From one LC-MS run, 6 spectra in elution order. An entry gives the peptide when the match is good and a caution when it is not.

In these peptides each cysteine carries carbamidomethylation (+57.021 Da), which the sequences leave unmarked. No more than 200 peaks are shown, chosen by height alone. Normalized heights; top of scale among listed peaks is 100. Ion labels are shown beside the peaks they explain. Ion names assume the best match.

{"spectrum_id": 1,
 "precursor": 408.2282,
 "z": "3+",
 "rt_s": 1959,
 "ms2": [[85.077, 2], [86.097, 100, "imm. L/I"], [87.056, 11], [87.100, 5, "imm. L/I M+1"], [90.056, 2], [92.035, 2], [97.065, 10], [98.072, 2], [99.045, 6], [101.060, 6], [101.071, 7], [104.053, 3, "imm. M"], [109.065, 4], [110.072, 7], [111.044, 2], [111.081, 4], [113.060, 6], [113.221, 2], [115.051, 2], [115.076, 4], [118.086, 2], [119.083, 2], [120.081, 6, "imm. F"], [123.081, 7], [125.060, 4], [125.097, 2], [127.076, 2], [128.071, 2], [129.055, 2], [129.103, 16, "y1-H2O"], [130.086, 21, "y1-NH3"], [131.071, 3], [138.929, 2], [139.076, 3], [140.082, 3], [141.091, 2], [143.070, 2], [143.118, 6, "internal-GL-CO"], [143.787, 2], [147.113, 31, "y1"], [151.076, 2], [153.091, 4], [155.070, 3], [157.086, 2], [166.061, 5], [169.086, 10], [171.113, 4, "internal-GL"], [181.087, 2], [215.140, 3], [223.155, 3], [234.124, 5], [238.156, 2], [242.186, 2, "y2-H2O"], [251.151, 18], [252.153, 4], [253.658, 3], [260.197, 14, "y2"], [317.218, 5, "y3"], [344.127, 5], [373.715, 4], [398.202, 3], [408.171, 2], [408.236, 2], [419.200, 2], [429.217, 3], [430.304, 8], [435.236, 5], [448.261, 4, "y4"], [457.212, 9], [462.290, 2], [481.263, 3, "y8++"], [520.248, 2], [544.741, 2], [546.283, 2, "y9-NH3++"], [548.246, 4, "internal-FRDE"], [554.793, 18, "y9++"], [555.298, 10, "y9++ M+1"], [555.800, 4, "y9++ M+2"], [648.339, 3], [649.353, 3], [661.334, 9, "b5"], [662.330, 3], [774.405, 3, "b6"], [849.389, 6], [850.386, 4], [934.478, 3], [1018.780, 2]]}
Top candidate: IFRDELMGLK with an M+1 precursor, secure, 99%

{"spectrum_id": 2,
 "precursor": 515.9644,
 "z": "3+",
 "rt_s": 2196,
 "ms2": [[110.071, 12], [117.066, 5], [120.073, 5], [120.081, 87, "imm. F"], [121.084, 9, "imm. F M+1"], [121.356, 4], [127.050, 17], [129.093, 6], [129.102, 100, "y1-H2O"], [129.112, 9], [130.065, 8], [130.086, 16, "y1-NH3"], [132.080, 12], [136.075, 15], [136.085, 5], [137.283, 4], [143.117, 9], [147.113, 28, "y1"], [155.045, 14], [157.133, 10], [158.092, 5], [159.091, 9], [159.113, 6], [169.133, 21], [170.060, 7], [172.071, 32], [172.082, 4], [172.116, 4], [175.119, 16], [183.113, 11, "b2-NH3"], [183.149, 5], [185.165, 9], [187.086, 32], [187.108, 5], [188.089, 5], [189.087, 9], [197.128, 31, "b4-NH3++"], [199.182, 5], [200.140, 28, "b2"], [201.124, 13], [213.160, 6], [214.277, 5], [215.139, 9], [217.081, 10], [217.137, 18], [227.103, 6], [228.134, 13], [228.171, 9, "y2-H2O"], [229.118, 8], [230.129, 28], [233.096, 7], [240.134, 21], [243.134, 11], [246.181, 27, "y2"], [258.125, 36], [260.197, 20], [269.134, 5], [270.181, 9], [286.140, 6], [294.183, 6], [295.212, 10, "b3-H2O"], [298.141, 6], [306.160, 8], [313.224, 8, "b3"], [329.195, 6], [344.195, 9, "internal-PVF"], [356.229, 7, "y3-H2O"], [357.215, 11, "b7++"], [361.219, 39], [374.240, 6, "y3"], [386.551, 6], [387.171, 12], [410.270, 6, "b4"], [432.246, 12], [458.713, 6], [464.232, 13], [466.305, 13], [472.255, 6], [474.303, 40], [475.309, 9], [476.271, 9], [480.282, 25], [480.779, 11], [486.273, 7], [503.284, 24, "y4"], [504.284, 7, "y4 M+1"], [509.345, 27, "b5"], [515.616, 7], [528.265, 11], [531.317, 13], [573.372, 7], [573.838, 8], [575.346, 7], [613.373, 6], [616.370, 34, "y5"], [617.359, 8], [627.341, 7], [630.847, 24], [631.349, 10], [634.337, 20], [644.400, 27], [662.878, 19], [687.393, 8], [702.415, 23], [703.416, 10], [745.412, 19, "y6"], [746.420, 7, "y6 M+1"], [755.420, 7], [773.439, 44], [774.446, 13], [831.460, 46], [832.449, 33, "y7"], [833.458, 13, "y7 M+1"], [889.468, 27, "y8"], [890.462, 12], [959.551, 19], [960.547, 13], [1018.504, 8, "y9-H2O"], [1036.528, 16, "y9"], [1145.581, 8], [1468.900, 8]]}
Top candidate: AKIPVFGSEIEQVK with an M+1 precursor, secure, 99%

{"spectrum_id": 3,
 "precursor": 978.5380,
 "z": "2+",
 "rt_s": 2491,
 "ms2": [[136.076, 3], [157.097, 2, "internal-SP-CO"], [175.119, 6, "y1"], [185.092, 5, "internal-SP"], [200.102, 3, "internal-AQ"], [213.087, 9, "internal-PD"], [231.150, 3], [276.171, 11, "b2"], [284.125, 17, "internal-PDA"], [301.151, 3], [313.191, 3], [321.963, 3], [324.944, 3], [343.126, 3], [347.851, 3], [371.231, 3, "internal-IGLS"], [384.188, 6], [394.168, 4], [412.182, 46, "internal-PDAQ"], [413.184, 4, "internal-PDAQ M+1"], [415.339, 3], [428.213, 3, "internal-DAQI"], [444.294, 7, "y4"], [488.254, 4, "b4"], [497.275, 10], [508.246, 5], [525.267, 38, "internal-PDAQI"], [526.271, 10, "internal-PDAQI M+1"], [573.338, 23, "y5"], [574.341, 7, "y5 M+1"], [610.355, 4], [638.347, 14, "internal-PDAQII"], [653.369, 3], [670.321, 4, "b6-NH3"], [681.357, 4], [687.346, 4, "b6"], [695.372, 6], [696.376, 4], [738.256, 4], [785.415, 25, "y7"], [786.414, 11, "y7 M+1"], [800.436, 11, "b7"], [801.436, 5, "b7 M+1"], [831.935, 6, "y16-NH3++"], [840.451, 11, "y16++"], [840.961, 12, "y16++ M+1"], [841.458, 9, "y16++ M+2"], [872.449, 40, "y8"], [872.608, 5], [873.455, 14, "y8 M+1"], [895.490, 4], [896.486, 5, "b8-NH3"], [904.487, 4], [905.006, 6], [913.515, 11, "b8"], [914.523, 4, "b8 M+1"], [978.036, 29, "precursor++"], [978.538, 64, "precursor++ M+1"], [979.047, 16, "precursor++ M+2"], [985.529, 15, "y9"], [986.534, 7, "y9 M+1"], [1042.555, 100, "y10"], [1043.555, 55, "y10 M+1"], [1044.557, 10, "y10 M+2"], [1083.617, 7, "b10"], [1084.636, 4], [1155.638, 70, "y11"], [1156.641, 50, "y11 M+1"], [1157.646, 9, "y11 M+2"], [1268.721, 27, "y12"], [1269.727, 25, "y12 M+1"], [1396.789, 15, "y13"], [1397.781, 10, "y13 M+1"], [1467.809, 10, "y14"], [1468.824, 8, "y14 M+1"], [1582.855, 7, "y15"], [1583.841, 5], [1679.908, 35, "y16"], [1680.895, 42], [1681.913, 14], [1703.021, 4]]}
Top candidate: FKPDAQIIGLSPDEAVVR with an M+1 precursor, secure, 99%

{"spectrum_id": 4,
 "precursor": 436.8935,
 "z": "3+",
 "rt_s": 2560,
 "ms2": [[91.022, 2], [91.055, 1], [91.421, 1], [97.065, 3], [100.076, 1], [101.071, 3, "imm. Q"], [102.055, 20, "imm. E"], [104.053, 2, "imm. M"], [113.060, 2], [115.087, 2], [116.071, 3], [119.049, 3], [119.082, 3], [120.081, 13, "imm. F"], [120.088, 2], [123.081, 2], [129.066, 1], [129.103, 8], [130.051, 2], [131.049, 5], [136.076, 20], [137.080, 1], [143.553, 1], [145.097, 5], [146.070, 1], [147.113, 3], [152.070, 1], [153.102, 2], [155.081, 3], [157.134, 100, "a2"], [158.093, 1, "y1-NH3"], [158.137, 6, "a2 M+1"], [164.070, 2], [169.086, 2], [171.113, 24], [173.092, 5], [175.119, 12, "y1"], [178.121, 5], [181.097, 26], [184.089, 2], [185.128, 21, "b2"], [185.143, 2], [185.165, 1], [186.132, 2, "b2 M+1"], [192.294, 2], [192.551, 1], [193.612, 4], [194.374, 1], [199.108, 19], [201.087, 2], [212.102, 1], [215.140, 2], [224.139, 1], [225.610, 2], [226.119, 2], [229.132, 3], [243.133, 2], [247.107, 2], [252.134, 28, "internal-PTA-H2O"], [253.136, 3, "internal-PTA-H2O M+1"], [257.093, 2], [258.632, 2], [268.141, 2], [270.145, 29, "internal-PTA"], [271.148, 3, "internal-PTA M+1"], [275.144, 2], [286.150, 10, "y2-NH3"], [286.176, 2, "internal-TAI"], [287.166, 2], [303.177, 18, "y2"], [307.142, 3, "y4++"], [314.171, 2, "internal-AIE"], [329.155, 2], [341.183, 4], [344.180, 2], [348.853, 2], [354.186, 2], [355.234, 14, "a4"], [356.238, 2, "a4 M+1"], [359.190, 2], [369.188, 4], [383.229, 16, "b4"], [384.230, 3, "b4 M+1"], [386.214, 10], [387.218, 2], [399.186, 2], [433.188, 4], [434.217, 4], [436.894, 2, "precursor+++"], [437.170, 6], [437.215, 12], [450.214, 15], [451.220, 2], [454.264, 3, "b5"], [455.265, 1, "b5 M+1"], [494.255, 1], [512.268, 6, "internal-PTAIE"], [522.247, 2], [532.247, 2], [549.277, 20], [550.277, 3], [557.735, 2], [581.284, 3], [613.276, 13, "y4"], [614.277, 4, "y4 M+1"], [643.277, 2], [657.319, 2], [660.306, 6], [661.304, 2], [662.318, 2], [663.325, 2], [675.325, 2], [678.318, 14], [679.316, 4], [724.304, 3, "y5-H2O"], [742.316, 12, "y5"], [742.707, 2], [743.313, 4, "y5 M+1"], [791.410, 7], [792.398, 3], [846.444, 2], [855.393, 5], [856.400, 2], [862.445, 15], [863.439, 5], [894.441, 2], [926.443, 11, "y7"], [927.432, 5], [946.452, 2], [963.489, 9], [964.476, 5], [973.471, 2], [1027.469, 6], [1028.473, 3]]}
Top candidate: AIPTAIEFM(+31.99)QR, favoured, 70%

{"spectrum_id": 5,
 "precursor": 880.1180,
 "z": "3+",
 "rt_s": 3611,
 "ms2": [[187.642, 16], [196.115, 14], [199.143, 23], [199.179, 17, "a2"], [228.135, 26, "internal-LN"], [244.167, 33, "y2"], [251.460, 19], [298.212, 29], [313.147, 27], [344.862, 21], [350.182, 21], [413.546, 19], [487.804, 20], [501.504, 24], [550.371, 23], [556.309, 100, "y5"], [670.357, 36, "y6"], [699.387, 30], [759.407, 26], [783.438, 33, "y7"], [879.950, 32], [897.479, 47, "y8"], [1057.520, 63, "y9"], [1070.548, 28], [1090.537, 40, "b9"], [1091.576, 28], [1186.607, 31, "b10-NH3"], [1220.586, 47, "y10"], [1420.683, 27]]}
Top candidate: LLNEQLYTDLLTYCNLNPQSPK with an M+1 precursor, probable, 90%

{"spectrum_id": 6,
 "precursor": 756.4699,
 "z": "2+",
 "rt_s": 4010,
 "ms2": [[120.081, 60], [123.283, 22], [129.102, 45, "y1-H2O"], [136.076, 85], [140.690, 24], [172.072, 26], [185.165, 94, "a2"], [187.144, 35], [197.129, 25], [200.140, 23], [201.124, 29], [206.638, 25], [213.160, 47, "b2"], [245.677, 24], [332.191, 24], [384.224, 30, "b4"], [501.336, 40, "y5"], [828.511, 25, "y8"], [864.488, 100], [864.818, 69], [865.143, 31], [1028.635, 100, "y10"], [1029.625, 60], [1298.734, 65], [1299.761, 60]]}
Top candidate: VLGNVSLDLVLGALK with an M+1 precursor, probable, 90%

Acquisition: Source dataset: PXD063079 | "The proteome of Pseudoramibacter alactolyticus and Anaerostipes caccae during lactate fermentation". Species in the dataset: Anaerostipes caccae and Pseudoramibacter alactolyticus. Proteomics of the chain-elongating bacteria Pseudoramibacter alactolyticus and Anaerostipes caccae grown on lactate with added acetate. For P. alactolyticus, the effect of leaving out acetate on the soluble proteome was also tested by comparing cultures grown on lactate with and without acetate. Protease for the digest: trypsin. Peptides were fragmented with HCD and the spectra were recorded on Q Exactive.